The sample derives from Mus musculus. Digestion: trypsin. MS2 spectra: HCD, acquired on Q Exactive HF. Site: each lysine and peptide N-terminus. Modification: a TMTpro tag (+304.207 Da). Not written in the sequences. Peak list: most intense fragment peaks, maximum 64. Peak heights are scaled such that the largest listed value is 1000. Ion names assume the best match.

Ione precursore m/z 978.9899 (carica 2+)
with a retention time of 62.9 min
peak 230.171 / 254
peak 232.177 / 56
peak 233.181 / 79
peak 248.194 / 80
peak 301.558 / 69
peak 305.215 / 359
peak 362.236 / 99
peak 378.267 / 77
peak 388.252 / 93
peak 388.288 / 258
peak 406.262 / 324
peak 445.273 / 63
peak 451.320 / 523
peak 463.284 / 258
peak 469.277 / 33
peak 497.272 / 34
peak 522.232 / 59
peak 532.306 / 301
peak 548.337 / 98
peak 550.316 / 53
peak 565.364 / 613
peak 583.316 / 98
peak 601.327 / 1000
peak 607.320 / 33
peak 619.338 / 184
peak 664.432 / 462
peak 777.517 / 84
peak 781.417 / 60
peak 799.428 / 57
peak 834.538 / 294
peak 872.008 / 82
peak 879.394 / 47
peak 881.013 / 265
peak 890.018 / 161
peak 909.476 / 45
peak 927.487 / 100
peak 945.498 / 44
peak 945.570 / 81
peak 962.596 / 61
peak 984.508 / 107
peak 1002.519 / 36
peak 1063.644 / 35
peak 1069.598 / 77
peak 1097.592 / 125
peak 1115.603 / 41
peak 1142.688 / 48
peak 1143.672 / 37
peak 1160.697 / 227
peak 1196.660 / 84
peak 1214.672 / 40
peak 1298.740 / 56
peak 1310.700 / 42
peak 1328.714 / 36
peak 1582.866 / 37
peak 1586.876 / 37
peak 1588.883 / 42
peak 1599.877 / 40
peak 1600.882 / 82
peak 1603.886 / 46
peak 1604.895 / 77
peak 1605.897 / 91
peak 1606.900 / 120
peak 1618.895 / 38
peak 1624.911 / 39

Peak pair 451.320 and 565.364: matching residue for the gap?
The peaks are 114.044 apart, matching asparagine (N) with residue mass 114.043.

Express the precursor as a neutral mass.
Using (m/z − 1.00728) × 2, the mass is 1955.965 Da.

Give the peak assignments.
y1 +K at 451.320, y2 +N at 565.364, y3 +V at 664.432, y4 +I at 777.517, y5 +G at 834.538, y6 +Q at 962.596, y7 +T at 1063.644, y8 +P at 1160.697, b1 +T at 406.262, b2 +G at 463.284, y2-NH3 at 548.337, y6-NH3 at 945.570, y8-H2O at 1142.688, y8-NH3 at 1143.672, b2-H2O at 445.273, b3-H3PO4 at 532.306, a1 at 378.267, internal PTQGI at 497.272, cleaved tag at 305.215

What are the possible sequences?
TGS[+79.9663]S[+79.9663]PTQGIVNK
Posterior probability: 90%
Other candidates: TGSS[+79.9663]PT[+79.9663]QGIVNK - 10%
The doubt is over which residue is modified.